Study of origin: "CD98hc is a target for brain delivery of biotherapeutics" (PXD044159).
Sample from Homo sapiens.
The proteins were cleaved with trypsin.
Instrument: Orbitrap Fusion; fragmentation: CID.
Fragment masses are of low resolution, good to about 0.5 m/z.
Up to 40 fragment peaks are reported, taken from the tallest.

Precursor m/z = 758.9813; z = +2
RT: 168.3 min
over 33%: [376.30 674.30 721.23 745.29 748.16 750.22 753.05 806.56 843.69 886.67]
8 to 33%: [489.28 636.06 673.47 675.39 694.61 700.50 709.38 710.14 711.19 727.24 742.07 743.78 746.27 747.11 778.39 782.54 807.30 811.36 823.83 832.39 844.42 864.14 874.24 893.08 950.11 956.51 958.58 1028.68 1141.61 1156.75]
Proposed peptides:
* [TMT6plex]-MVVDAVLAIK[TMT6plex] (confidence 99%)
Modifications: a TMT 6/10/11-plex tag on the N-terminus and a TMT 6/10/11-plex tag on K10
Elemental formula: C64[13C]8H127N13[15N]2O17S
Calculated monoisotopic mass: 1515.9464 Da
Precursor error: +1.1 ppm
Explained intensity: 42%
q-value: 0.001
From protein: T-complex protein 1 subunit alpha (TCP1, P17987)
Protein positions: 171-180
Protein's organism: Homo sapiens
Fragment assignments:
* 376.30 = y1
* 489.28 = y2
* 673.47 = y4
* 674.30 = b4
* 675.39 = b4 isotope
* 745.29 = b5
* 750.22 = precursor-H2O++
* 843.69 = y6
* 844.42 = b6
* 958.58 = y7
* 1028.68 = b8
* 1141.61 = b9
* 1156.75 = y9